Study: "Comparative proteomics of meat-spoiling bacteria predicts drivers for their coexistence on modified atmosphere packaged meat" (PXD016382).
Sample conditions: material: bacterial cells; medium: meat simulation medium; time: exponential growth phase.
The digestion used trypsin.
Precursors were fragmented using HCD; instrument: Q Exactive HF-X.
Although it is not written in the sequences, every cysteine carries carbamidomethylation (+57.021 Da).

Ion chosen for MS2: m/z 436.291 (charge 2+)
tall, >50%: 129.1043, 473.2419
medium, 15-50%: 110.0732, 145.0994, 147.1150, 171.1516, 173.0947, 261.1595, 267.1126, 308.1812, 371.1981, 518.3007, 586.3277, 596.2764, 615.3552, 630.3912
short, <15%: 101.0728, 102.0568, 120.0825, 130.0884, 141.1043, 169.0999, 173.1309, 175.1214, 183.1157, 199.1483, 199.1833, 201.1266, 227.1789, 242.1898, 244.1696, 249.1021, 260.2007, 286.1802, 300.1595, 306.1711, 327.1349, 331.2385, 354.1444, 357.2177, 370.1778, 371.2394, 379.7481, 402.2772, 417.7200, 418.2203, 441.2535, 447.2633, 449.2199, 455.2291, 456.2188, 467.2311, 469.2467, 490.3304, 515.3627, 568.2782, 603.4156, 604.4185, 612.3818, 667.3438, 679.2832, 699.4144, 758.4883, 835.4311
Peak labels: 147.1150 is y1 +K, 260.2007 is y2 +I, 331.2385 is y3 +A, 402.2772 is y4 +A, 515.3627 is y5 +I, 630.3912 is y6 +D, 758.4883 is y7 +K, 379.7481 is y7(2+), 242.1898 is b2 +LK, 357.2177 is b3 +D, 612.3818 is b6 +IAA, 129.1043 is y1-H2O, 130.0884 is y1-NH3
Candidate: LKDIAAIK, 0.95
PTMs: none
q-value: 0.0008
Probably mixed in: HESLEVPASNVK (3+), giving 267.1126 is b2, 354.1444 is b3, 447.2633 is y4, 467.2311 is b4, 518.3007 is y5, 596.2764 is b5, 615.3552 is y6